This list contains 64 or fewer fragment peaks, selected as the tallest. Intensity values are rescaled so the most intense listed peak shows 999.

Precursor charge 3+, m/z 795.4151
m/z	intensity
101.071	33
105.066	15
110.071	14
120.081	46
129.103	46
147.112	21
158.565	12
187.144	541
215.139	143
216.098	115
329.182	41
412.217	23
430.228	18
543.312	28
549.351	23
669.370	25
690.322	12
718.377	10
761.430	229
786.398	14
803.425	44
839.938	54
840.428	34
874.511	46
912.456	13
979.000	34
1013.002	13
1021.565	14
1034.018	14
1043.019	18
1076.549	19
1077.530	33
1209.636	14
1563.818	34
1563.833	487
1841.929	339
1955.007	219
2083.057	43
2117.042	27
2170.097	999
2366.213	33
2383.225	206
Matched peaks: y1 (147.11) | y4 (549.35) | y6 (761.43) | y7 (874.51) | y10 (1209.64) | y11++ (669.37) | y13 (1563.83) | y14++ (839.94) | y15 (1841.93) | y16 (1955.01) | y17 (2083.06) | y18 (2170.10) | b2 (215.14) | b4 (430.23) | b5 (543.31) | y1-H2O (129.10) | y15-H2O++ (912.46) | y18-H2O++ (1076.55) | b4-H2O (412.22) | a2 (187.14) | int. SQ (216.10) | int. ISQ (329.18) | int. PEKGMF (690.32) | imm Q (101.07) | imm F (120.08)
Rank 1: TISQLYDPEKGMFLPDRFVK - 0.99
PTMs: none | Error: -0.5 ppm | Explained intensity: 86% | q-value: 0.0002 | From protein: Methionine--tRNA ligase (metG, Q8X7E7) | Position in protein: 124-143 | Neutral mass: 2383.223 Da | Order taken from the database: T1-I2, P8-E9, G11-F13, P15-D16, R17-V19

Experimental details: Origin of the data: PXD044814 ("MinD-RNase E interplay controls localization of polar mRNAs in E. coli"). This sample is of Escherichia coli origin. Conditions of this sample: strain: chi1488 (minicell-producing); material: minicells (cell poles); extract: anti-GFP pull-down of MS2-GFP-bound RNA, on-bead tryptic digest. The digest was prepared with trypsin. The instrument was Q Exactive Plus. Processing: isotope clusters collapsed and converted to charge 1; other peaks left as measured.